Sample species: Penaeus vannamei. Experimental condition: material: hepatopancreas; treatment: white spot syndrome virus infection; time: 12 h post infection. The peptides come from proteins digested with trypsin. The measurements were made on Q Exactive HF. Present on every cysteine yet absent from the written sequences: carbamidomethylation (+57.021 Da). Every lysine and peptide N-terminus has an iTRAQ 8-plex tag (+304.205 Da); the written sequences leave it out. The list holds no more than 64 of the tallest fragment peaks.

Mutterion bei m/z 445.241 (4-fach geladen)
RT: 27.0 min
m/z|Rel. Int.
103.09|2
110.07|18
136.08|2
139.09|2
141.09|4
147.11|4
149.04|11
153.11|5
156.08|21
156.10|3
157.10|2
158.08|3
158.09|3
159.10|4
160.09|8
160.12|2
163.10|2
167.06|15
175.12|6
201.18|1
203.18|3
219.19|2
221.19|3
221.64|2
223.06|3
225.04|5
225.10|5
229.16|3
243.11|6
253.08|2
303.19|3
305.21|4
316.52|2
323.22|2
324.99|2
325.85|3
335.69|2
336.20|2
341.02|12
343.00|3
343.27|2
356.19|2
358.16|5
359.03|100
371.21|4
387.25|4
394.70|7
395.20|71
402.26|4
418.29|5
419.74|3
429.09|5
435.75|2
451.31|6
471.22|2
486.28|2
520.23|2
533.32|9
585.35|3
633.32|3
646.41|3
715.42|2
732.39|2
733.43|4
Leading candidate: HLDAPHAVLESER
Confidence: high
Molecular formula: C70[13C]7H124N23[15N]O24
Theoretical neutral mass: 1776.9426 Da
Bonds covered: 9 of 12
Protein match: Peptidase M60 domain-containing protein (C7M84_018883, A0A3R7PEJ5)
Protein's organism: Penaeus vannamei
Observed mass: 1776.935 Da
Ions assigned:
imm. H: 110.07
y1: 175.12
b4^2: 371.21
y1-NH3: 158.09
y5: 633.32
b6^3: 325.85
b5^2: 419.74
b3^2: 335.69
b1^2: 221.64
y6: 732.39
y4: 520.23